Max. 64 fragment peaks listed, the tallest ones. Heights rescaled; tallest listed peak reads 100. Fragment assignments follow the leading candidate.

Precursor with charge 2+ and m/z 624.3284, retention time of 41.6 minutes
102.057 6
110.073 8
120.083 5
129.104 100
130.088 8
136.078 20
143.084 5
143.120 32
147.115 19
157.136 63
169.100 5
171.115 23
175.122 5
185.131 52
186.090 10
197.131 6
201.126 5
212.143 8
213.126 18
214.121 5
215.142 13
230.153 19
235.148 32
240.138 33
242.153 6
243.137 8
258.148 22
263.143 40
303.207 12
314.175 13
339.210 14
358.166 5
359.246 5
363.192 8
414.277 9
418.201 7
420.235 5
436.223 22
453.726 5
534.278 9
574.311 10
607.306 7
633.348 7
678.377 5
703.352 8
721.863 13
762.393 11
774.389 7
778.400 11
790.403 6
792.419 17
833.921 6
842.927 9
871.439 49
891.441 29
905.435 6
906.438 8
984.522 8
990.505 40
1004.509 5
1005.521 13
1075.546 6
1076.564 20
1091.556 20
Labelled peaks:
102.057,Imm-E
129.104,a1
130.088,y1-NH3
147.115,y1
230.153,a2
240.138,b2-H2O
258.148,b2
339.210,b3-H2O
358.166,VEE internal
420.235,y4
534.278,y5
633.348,y6
762.393,y7
891.441,y8
990.505,y9
1091.556,y10
Possible identities: {"(+57.02)-VTVEEVNAAMK": "75%"}

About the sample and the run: Recorded for this sample: material: bacterial cells; medium: meat simulation medium; time: exponential growth phase. For digestion, trypsin was used. Instrument = Q Exactive HF-X; fragmentation = HCD.